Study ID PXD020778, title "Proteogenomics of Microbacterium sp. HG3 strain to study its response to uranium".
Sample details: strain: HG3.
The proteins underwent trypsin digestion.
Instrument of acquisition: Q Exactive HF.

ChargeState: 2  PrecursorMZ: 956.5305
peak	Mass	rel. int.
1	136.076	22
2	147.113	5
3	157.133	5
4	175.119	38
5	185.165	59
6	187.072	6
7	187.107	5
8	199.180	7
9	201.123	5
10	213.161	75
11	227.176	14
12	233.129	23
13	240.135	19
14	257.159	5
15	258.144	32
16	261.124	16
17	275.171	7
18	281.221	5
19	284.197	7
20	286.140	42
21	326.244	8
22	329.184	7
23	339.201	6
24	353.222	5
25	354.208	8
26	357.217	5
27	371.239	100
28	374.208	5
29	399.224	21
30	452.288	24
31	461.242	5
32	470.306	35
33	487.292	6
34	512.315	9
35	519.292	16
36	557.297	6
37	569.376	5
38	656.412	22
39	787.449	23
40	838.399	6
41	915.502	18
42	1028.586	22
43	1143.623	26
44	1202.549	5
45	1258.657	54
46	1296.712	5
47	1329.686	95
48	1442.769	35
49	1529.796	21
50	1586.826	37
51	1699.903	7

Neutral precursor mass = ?
By the relation M = (m/z − 1.00728) × 2, M is 1911.046 Da.

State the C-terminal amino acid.
That is arginine (R).

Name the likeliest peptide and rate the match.
LVLGSIADDLQMSVVPVR (99%)

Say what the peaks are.
ion	m/z
y1	175.12
a2	185.17
AD internal	187.07
SV internal	187.11
SI internal	201.12
b2	213.16
LGS-H2O internal	240.14
y2-NH3	257.16
LGS internal	258.14
b3	326.24
GSIA internal	329.18
y3-NH3	354.21
VLGS internal	357.22
y3	371.24
b5-H2O	452.29
b5	470.31
y5	569.38
y6	656.41
y7	787.45
y8	915.50
y9	1028.59
y10	1143.62
y11	1258.66
y12	1329.69
b14	1442.77
y14	1529.80
y15	1586.83
y16	1699.90